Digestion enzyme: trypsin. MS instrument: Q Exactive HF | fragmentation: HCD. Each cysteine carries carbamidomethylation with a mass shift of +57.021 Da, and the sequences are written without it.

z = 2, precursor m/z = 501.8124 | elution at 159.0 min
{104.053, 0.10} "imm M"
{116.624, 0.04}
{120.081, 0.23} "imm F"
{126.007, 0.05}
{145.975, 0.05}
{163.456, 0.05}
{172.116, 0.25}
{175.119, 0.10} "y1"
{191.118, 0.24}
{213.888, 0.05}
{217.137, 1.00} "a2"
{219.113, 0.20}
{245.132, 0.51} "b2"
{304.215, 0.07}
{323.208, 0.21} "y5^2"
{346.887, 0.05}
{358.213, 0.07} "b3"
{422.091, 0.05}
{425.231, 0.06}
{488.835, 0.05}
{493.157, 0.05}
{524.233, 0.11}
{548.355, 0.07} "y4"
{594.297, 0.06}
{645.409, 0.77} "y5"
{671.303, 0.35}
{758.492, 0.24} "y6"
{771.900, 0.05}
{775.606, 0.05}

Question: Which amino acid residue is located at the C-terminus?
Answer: That is arginine (R).

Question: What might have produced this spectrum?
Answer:
- MLLPFLLR (0.95)

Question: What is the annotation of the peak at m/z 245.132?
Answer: The ion b2 gives the peak at m/z 245.132; it corresponds to the first 2 residues (ML), charge 1+.

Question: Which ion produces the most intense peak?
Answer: The peak at m/z 217.137 comes from a2, that is, the first 2 residues (ML), charge 1+, minus CO.

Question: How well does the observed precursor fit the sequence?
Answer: Theoretical m/z = 501.8121, thus error = +0.7 ppm.

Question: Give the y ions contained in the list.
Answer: y1, y4, y5 and y6.